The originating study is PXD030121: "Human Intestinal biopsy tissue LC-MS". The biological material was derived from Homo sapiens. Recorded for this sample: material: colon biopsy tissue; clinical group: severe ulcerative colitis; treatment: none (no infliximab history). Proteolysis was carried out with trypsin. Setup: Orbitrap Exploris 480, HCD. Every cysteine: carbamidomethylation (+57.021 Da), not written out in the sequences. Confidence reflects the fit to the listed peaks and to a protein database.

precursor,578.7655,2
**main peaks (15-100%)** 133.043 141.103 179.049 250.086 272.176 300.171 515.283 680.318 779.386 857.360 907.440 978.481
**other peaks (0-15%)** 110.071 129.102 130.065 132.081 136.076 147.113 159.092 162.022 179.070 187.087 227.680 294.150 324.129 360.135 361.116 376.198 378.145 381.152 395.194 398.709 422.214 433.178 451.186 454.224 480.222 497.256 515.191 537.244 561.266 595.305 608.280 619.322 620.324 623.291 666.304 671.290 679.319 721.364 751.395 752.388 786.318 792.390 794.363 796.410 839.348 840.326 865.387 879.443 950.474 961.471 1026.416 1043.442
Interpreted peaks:
179.049: y1+ +C
250.086: y2+ +A
378.145: y3+ +Q
671.290: y6+ +HGV
786.318: y7+ +D
857.360: y8+ +A
1043.442: y9+ +W
300.171: b2+ +LW
623.291: b5+ +ADH
680.318: b6+ +G
779.386: b7+ +V
907.440: b8+ +Q
454.224: b8++
978.481: b9+ +A
360.135: y3-H2O+
361.116: y3-NH3+
839.348: y8-H2O+
840.326: y8-NH3+
1026.416: y9-NH3+
272.176: a2+
595.305: a5+
751.395: a7+
324.129: int ADH
381.152: int ADHG
422.214: int HGVQ
110.071: imm(H)
133.043: imm(C(cam))
159.092: imm(W)
First choice: LWADHGVQAC (prob. 0.99)
Modified residues: only the fixed ones; Calculated mass: 1155.5131 Da; Share of listed intensity explained: 64%; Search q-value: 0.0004; Source protein: Guanine nucleotide-binding protein G(i) subunit alpha-2 (GNAI2, P04899); Species: Homo sapiens; Measured neutral mass: 1155.516 Da; Order taken from the database: none